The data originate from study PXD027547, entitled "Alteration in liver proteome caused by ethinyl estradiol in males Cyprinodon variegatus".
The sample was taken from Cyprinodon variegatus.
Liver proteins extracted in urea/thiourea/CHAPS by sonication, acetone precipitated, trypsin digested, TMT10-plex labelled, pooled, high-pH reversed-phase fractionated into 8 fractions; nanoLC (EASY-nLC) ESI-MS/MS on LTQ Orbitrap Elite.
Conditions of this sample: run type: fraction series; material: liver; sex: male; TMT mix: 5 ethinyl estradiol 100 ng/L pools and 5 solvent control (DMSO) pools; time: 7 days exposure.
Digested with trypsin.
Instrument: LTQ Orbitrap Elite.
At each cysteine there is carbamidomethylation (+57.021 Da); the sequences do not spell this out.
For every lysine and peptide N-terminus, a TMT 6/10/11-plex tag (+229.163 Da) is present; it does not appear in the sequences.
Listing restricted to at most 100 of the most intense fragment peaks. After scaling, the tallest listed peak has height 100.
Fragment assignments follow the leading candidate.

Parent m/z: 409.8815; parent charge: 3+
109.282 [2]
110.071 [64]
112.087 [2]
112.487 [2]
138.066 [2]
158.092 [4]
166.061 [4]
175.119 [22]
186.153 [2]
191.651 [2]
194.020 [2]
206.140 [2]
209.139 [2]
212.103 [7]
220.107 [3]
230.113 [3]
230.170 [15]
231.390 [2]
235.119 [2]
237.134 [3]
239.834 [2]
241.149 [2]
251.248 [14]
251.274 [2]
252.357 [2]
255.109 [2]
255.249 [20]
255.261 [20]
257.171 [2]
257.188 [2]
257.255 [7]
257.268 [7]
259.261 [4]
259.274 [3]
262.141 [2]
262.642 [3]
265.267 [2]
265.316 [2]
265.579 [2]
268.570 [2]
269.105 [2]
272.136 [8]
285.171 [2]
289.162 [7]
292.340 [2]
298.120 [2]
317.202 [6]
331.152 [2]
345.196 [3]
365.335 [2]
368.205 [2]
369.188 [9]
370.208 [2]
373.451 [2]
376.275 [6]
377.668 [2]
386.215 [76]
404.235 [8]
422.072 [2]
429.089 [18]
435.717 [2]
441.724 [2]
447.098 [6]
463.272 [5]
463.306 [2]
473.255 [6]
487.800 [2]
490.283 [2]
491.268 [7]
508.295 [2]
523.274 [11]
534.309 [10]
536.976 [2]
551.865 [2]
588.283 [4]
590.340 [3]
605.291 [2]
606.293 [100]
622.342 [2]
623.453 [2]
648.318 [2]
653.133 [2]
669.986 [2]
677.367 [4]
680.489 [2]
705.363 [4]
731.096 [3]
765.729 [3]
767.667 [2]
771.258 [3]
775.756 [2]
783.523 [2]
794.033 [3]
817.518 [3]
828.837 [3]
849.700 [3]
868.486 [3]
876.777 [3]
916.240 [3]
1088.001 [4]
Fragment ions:
175.119 y1 +R
289.162 y2 +N
386.215 y3 +P
523.274 y4 +H
262.141 y4++
622.342 y5 +V
369.188 y6++ +D
317.202 b1 +S
404.235 b2 +S
491.268 b3 +S
606.293 b4 +D
705.363 b5 +V
158.092 y1-NH3
272.136 y2-NH3
368.205 y3-H2O
473.255 b3-H2O
588.283 b4-H2O
463.272 a3
677.367 a5
209.139 int. VH-CO
212.103 int. PN
235.119 int. HP
237.134 int. VH
110.071 Imm-H
112.087 Imm-R-NH3
230.170 whole tag
Likeliest peptide: SSSDVHPNR, 99%
Molecular formula: C47[13C]4H83N16[15N]O18
Theoretical neutral mass: 1226.6207 Da
Precursor mass error: +1.6 ppm
Backbone bonds with an ion: 8 of 8
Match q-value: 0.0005
Residues whose order the peaks leave open: none